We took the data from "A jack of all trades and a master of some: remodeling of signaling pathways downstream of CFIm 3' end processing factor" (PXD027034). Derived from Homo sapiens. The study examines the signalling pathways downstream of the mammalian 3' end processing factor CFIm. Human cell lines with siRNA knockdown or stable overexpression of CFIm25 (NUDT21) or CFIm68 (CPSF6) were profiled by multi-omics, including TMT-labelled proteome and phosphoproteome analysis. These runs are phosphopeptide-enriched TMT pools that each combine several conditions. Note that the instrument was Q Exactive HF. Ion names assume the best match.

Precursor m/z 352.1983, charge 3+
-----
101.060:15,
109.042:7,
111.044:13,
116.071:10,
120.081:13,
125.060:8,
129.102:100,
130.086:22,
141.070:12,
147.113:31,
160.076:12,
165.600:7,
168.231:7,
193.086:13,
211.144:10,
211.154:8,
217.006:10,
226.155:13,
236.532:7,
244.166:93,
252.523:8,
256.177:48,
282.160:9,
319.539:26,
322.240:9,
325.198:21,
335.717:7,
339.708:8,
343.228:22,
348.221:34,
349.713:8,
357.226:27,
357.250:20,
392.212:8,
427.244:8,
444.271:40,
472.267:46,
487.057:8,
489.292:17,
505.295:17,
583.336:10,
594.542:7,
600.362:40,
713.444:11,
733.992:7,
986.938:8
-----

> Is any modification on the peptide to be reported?
Yes, list phosphorylation on S3.

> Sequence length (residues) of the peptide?
The peptide is 8 residues long.

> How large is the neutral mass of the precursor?
1053.573 Da, obtained as 3 × (m/z − 1.00728).

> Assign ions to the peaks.
147.11 -> y1 +K, 244.17 -> y2 +P, 357.25 -> y3 +L, 256.18 -> b2 +RV, 129.10 -> y1-H2O, 130.09 -> y1-NH3, 226.16 -> y2-H2O, 120.08 -> b2-NH3++, 325.20 -> b3-H3PO4, 472.27 -> b4-H3PO4, 600.36 -> b5-H3PO4, 713.44 -> b6-H3PO4, 357.23 -> b6-H3PO4++, 319.54 -> parent-H3PO4+++, 211.14 -> internal LP

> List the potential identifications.
RVS[+79.9663]FKLPK - almost certain

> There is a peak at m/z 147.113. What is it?
m/z 147.113 is labelled y1, which refers to the last residue (K), charge 1+.